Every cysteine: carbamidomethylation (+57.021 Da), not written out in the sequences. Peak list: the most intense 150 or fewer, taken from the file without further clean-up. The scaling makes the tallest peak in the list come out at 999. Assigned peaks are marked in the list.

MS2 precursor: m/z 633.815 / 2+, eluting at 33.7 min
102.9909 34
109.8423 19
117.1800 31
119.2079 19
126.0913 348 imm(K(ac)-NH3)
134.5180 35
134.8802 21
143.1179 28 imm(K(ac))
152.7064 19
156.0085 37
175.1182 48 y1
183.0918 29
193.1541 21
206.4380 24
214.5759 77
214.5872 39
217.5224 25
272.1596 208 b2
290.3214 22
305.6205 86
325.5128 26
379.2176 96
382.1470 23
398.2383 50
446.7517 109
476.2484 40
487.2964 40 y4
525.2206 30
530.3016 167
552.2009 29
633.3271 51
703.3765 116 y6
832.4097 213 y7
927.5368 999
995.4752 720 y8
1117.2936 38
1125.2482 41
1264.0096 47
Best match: TK[+42.0106]YETDAIQR - 0.90
PTMs: acetylation on K2 | Calculated mass: 1265.6252 Da | Share of listed intensity explained: 43% | Backbone bonds with an ion: 5 of 9 | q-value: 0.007 | Measured neutral mass: 1265.615 Da | Order not shown by the fragments: T1-K2, T5-D6, A7-Q9

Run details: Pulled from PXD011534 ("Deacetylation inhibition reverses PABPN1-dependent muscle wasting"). Taxonomy: Mus musculus. Muscle protein reduced (DTT), alkylated (IAA), trypsin-digested; acetyl-lysine peptides enriched with PTMScan immunoaffinity beads, C18 cleanup; one-hour gradient on Q Exactive HF, technical duplicates. Sample conditions: genotype: PABPN1 knockdown (shRNA); extract: acetyl-lysine peptide enrichment. Proteolysis was carried out with trypsin.